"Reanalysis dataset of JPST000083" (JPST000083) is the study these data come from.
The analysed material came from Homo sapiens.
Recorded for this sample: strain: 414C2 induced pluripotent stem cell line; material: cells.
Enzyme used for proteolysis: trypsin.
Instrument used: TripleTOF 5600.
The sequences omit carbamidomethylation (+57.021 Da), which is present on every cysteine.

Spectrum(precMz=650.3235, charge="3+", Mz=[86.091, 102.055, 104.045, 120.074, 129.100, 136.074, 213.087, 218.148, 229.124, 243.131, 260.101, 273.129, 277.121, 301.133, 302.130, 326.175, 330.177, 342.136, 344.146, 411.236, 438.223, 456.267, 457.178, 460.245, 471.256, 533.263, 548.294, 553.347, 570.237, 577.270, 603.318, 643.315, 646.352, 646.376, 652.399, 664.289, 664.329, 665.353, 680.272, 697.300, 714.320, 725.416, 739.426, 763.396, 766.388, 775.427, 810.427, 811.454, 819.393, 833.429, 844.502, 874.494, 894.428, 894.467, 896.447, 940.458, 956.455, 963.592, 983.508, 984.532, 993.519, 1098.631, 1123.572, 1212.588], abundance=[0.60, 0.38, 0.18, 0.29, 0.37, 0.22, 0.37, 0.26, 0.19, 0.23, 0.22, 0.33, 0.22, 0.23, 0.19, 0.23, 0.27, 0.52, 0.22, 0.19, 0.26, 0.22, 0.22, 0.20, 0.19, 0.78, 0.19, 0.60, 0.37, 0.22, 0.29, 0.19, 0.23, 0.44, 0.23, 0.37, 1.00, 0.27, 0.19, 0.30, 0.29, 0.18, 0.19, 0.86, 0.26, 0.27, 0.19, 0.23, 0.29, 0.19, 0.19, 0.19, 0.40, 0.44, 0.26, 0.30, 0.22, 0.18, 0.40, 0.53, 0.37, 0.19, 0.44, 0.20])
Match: NWLGNEIEVMVSTEEAK - 90%
Modifications: none
Calculated monoisotopic mass: 1947.9248 Da
Share of listed intensity explained: 22%
Bond coverage: 7 of 16
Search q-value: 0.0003
Stretches of unproven order: N1-W2, L3-E6, I7-E8, S12-E15, A16-K17
Peak identities:
y2 218.148
y6 664.329
y7 763.396
y8 894.428
b2 301.133
b6 714.320
b8 956.455
b6-NH3 697.300
a2 273.129
imm. E 102.055